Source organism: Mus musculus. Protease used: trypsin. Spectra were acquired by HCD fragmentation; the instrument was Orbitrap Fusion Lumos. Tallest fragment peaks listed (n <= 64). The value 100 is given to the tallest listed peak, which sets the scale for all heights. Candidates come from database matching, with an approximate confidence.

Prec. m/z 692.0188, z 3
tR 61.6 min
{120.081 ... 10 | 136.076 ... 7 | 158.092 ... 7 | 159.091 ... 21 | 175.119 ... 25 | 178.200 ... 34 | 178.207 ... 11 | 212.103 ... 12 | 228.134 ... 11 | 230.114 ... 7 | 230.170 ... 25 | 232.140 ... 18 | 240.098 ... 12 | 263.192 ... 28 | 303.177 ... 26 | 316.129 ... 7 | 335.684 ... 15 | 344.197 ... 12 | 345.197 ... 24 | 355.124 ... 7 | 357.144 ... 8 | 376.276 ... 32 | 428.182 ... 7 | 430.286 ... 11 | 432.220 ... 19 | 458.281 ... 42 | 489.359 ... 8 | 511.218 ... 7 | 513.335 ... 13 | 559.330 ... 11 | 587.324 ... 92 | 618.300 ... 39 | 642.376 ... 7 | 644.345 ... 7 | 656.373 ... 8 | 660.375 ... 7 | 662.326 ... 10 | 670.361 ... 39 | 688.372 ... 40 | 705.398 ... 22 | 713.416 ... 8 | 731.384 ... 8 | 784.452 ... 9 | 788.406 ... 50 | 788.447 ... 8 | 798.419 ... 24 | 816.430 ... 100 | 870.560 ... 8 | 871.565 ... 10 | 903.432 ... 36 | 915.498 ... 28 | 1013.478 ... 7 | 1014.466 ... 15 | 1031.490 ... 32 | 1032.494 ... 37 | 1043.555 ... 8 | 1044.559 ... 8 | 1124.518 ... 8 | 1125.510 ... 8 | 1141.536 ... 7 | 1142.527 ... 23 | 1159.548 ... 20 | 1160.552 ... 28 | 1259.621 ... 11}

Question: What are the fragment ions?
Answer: 175.119: y1 | 232.140: y2 | 303.177: y3 | 432.220: y4 | 618.300: y5 | 731.384: y6 | 788.406: y7 | 903.432: y8 | 1031.490: y9 | 1159.548: y10 | 345.197: b1 | 458.281: b2 | 587.324: b3 | 688.372: b4 | 816.430: b5 | 915.498: b6 | 1043.555: b7 | 158.092: y1-17 | 1013.478: y9-18 | 1014.466: y9-17 | 1141.536: y10-18 | 1142.527: y10-17 | 670.361: b4-18 | 798.419: b5-18 | 430.286: a2 | 559.330: a3 | 660.375: a4 | 212.103: int(TQ-18) | 228.134: int(QV) | 230.114: int(TQ) | 316.129: int(WE) | 159.091: imm W | 230.170: whole tag | 1032.494: y9 isotope | 1044.559: b7 isotope | 1160.552: y10 isotope

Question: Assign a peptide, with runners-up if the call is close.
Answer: (+229.16)-DIETQVQQDGLWEAGR
Confidence: near certain, 99%